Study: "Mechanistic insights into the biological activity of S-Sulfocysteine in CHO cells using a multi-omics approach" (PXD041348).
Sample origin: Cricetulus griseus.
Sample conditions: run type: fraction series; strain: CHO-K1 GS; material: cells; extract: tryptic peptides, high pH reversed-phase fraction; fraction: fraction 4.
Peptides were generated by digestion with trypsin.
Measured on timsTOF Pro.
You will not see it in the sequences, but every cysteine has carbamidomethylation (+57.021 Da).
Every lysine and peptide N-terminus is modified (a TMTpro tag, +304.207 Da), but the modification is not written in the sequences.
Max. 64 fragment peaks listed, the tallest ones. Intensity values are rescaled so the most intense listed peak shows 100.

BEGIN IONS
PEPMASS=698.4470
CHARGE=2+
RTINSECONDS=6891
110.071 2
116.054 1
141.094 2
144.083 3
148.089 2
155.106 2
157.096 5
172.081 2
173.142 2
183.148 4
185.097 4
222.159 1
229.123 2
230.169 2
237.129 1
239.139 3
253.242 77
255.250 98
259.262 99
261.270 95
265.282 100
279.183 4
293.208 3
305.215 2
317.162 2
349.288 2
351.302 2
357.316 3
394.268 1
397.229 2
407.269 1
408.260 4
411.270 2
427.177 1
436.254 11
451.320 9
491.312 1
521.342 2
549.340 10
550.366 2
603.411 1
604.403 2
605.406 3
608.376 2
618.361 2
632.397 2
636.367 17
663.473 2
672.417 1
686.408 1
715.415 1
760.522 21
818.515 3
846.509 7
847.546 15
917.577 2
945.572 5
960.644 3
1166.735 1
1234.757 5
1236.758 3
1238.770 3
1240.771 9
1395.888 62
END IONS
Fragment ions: y1+ +K 451.320 | y3+ +LV 663.473 | y4+ +P 760.522 | y5+ +S 847.546 | y6+ +L 960.644 | b1+ +M 436.254 | b2+ +L 549.340 | b3+ +S 636.367 | b5+ +PL 846.509 | b6+ +V 945.572 | b3-H2O+ 618.361 | b4-H2O+ 715.415 | a1+ 408.260 | a2+ 521.342 | a3+ 608.376 | a5+ 818.515 | a6+ 917.577 | parent+ 1395.888 | tag ion 305.215
Shortlist:
1) MLSPLVK: 90%
Modifications: only the fixed ones
Formula: C52[13C]14H116N10[15N]4O15S
Calculated monoisotopic mass: 1394.8816 Da
Precursor error: -1.6 ppm
Share of listed intensity explained: 24%
Cleavages seen: 6 of 6
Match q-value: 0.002
Order not fixed by the main ion series: none